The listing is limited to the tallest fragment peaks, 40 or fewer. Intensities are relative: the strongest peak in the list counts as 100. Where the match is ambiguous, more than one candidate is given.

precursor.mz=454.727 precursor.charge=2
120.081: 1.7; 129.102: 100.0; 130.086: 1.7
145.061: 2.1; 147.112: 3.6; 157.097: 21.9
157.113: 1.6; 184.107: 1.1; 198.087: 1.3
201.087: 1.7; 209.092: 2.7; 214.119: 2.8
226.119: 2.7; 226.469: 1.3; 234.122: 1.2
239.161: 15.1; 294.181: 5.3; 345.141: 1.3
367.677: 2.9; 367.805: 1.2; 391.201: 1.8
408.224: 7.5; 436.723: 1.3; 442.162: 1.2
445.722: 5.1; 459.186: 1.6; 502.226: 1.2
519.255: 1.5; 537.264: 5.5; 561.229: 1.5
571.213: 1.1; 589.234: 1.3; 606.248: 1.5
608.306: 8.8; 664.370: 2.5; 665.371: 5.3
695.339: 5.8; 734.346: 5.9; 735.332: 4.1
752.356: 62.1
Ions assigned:
120.081: Imm-F
129.102: a2
130.086: y1-NH3
145.061: internal GS
147.112: y1
157.097: b2
201.087: internal AE
214.119: b3
294.181: y2
345.141: internal GSAE
367.677: y7-H2O++
391.201: y3-NH3
408.224: y3
445.722: precursor-H2O++
519.255: y4-H2O
537.264: y4
608.306: y5
695.339: y6
734.346: y7-H2O
735.332: y7-NH3
752.356: y7
Rank 1: GVGSAENFK
Assignment confidence: almost certain
Close rivals: none close
Modifications: none
Molecular formula: C39H61N11O14
Intensity explained: 84%
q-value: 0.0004
Order taken from the database: G1-V2

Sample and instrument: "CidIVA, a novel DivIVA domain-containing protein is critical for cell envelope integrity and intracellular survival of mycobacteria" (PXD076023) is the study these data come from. FLAG immunoprecipitation from cell lysates; reduction with TCEP, alkylation with iodoacetamide, trypsin digestion 16 h at 37 °C, C18 cleanup; LC-MS/MS on Orbitrap, Proteome Discoverer results. Cleaved with trypsin. Fragment spectra were generated by HCD and measured on orbitrap.